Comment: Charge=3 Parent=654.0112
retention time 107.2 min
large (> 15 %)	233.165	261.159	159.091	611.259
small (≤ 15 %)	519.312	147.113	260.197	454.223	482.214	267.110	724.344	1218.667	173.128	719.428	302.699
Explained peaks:
* 147.113 = y1
* 159.091 = Imm-W
* 233.165 = a2
* 260.197 = y2
* 261.159 = b2
* 267.110 = int. HE
* 482.214 = int. ASWH
* 519.312 = y5
* 719.428 = y7
* 1218.667 = y11
Match: FIASWHELQETVSTALK
Probability correct: 0.90
Also possible: none found
Mods: none | Chemical formula: C90H138N22O27 | Precursor error: +0.8 ppm | Bonds covered: 6 of 16 | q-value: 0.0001 | Observed mass: 1959.012 Da | Residues whose order the peaks leave open: F1-I2, A3-H6, E7-E10, T11-V12, S13-A15

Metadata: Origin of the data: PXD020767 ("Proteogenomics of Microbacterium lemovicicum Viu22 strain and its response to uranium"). Species sampled: Microbacterium sp. LEw-1055. Conditions of this sample: strain: Viu22. The protein sample was treated with trypsin for digestion. Instrument used: Q Exactive HF.